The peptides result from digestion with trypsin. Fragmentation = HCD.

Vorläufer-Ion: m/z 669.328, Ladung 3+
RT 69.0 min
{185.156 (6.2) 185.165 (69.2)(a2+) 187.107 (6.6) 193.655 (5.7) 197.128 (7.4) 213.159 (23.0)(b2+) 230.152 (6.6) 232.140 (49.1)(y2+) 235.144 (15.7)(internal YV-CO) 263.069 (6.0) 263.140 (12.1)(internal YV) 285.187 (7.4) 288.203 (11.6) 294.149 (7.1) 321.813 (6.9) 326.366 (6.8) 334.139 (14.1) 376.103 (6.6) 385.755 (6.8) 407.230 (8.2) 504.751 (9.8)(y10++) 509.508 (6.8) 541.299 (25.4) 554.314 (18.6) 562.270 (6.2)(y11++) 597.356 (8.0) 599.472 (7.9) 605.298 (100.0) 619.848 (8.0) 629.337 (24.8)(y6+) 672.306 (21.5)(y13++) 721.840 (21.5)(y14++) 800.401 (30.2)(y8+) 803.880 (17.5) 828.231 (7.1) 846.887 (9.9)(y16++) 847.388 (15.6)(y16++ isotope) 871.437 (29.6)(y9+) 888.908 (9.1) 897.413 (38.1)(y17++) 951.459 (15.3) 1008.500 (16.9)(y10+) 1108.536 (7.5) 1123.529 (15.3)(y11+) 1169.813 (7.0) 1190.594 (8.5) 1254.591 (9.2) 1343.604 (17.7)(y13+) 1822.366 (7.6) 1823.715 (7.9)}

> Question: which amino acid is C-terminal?
That is arginine (R).

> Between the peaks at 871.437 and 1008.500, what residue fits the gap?
They sit 137.063 apart, and that matches histidine (H) (residue mass 137.059).

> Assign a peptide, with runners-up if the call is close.
1. VITSYVGYDHAGNPGKDGR	very high, 99%

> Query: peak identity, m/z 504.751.
m/z 504.751 is y10++: the last 10 residues (HAGNPGKDGR), charge 2+.

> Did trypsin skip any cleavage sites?
Number missed: 1, directly after K16.

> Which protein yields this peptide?
site-specific DNA-methyltransferase (adenine-specific) (CT1160, Q8KD94), residues 399 to 417.